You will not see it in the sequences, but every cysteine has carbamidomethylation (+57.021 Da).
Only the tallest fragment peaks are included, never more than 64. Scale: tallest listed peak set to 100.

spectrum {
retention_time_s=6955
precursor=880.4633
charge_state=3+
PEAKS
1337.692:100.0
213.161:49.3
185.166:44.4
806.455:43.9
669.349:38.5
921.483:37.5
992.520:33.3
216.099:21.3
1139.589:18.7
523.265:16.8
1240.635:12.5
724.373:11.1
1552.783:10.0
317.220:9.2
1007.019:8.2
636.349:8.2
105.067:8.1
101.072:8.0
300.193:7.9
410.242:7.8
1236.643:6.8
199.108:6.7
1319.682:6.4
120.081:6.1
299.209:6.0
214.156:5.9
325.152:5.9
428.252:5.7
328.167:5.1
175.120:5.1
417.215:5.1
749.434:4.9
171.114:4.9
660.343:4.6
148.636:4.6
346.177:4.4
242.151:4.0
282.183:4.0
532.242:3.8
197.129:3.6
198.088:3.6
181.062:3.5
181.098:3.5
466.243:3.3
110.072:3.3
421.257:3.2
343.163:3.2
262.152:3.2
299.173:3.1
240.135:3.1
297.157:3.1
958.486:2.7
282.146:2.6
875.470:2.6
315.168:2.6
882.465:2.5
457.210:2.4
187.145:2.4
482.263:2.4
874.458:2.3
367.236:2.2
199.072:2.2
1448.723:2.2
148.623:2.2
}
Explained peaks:
175.120	y1 +R
421.257	y3 +VF
1139.589	y9
1236.643	y10 +P
958.486	y17++
1007.019	y18++ +P
242.151	b2 +QL
299.173	b3 +G
282.146	b3-NH3
482.263	b5-NH3
101.072	a1
214.156	a2
874.458	p-H2O+++
110.072	immonium H
120.081	immonium F
Best candidate: QLGLSQPAAIEGTHPQYNVVDVFR, very likely
Mods: none; Formula: C118H183N33O36; Theoretical neutral mass: 2638.3503 Da; Intensity explained: 12%; Bonds covered: 8 of 23; Source protein: arginine--tRNA ligase (CAALFM_C101530CA, A0A1D8PCI5); Taxon: Candida albicans; Precursor neutral mass: 2638.368 Da

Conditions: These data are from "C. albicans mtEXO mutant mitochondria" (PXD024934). The sample was prepared from Candida albicans. Sample conditions: material: isolated mitochondria; extract: FASP trypsin digest. The digesting enzyme was trypsin. The instrument in this experiment was LTQ Orbitrap Elite; ions were fragmented by HCD.